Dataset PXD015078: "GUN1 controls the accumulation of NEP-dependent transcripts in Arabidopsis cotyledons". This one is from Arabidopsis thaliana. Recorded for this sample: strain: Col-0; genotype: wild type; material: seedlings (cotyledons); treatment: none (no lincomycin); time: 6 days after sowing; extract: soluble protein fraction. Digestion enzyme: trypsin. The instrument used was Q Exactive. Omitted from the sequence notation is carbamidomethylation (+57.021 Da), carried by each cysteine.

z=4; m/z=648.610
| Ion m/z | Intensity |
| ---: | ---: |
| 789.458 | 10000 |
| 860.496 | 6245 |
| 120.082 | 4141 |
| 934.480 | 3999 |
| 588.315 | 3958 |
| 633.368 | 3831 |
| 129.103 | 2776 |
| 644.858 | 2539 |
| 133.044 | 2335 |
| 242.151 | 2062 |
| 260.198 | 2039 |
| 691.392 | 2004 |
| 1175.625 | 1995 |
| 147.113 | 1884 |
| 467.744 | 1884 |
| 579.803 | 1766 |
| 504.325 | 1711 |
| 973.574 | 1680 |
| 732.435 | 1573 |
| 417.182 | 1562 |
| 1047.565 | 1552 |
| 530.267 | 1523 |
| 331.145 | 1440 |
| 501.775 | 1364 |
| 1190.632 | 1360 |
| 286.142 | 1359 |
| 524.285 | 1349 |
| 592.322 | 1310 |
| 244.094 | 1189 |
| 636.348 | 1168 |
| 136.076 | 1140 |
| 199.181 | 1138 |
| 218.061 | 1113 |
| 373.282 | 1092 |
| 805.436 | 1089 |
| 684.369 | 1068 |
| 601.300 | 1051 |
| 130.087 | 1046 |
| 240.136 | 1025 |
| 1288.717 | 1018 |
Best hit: IGHLGNVNELQLLGCLAGVEMILK
P(correct): 99%
Explained intensity: 85%
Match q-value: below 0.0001
Fragment annotation: 147.113: y(1), 260.198: y(2), 373.282: y(3), 504.325: y(4), 633.368: y(5), 732.435: y(6), 789.458: y(7), 860.496: y(8), 973.574: y(9), 1190.632: y(11), 592.322: b(6), 691.392: b(7), 805.436: b(8), 934.480: b(9), 467.744: b(9)^2+, 1047.565: b(10), 524.285: b(10)^2+, 1175.625: b(11), 588.315: b(11)^2+, 1288.717: b(12), 644.858: b(12)^2+, 129.103: y(1)-H2O, 130.087: y(1)-NH3, 579.803: b(11)-NH3^2+, 636.348: b(12)-NH3^2+, 218.061: int(GC), 242.151: int(LQ), 244.094: int(NE), 286.142: int(GVE), 331.145: int(LGC), 417.182: int(GVEM), 133.044: C(cam) immonium